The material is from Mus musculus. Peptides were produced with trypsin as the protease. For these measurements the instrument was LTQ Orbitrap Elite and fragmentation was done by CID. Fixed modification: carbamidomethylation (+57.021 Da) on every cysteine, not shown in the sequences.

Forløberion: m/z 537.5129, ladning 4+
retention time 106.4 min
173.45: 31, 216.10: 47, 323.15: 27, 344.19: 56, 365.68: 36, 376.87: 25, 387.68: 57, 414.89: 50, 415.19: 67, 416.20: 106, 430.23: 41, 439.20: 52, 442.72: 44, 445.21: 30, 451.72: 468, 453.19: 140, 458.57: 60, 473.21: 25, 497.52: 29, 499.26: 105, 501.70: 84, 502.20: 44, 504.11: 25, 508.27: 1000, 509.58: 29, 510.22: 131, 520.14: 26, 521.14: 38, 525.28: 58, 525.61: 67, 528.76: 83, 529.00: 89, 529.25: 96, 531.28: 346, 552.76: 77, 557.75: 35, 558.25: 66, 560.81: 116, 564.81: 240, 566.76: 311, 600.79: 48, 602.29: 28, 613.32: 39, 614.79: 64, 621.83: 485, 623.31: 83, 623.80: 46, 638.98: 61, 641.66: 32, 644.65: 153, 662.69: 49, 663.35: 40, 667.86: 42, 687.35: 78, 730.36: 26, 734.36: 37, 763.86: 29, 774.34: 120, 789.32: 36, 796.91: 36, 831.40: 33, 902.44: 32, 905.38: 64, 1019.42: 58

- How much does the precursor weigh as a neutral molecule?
  2146.022 Da, found by subtracting 1.00728 from the m/z and multiplying the difference by 4.

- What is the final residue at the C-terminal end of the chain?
  K, that is, lysine.

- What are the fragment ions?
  {"y4+": 430.23, "y6+ +YH": 730.36, "y6++": 365.68, "y7+ +T": 831.40, "y7++": 416.20, "y8+ +A": 902.44, "y8++": 451.72, "y9++ +L": 508.27, "y10++ +I": 564.81, "y10+++": 376.87, "y11++ +N": 621.83, "y11+++": 414.89, "y12++ +M": 687.35, "y12+++": 458.57, "y16+++": 644.65, "b2+ +SQ": 216.10, "b3+ +K": 344.19, "b5++ +WD": 323.15, "b6+ +E": 774.34, "b6++": 387.68, "b7+ +M": 905.38, "b7++": 453.19, "b8+ +N": 1019.42, "b8++": 510.22, "b9++ +I": 566.76, "y8-H2O++": 442.72, "y9-H2O++": 499.26, "y11-NH3++": 613.32, "b8-NH3++": 501.70, "b9-H2O++": 557.75, "b9-NH3++": 558.25, "b10-NH3++": 614.79}

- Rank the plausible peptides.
  * SQKWDEMNILATYHPADK | firm, 99%

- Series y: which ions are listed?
  y4, y6, y7, y8, y9, y10, y11, y12 and y16.

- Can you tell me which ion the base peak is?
  The signal at m/z 508.27 corresponds to y9++, namely the last 9 residues (LATYHPADK), charge 2+.

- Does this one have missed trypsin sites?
  1 missed, following K3.